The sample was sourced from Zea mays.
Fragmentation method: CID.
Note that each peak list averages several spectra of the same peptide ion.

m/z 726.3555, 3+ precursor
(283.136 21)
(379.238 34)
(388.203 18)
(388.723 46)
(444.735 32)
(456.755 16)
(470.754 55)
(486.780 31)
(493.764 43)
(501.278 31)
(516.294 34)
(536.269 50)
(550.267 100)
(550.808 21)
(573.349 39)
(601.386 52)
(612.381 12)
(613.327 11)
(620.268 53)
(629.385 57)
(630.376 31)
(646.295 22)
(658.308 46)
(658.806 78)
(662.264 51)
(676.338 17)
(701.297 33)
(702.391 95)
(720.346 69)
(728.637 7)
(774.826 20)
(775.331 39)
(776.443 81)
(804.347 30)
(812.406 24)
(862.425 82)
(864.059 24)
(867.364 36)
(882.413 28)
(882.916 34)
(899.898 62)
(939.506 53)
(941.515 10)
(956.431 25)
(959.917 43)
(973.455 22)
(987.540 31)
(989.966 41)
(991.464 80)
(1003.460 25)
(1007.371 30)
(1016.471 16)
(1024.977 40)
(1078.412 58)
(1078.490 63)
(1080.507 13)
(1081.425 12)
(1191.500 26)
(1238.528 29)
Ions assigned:
573.349 → y5
702.391 → y6 +E
862.425 → y7 +C(cam)
991.464 → y8 +E
1078.490 → y9 +S
1238.528 → y10 +C(cam)
701.297 → y11^2 +Y
774.826 → y12^2 +F
899.898 → y14^2 +HL
956.431 → y15^2 +I
1024.977 → y16^2 +H
379.238 → b3 +KHI
516.294 → b4 +H
629.385 → b5 +L
776.443 → b6 +F
388.723 → b6^2
939.506 → b7 +Y
550.267 → b8^2 +C(cam)
658.308 → b10^2 +SE
867.364 → b13^2 +C(cam)EE
973.455 → y8-18
1016.471 → y16-17^2
601.386 → a5
720.346 → precursor-18^3
388.203 → int. HIH
501.278 → int. HIHL
Proposed peptides:
- KHIHLFYC(cam)SEC(cam)EELALK	99%
Formula: C97H149N25O28S2
Monoisotopic mass: 2176.0445 Da
Matched intensity: 55%
Bond coverage: 13 of 16
Order not fixed by the main ion series: L14-K17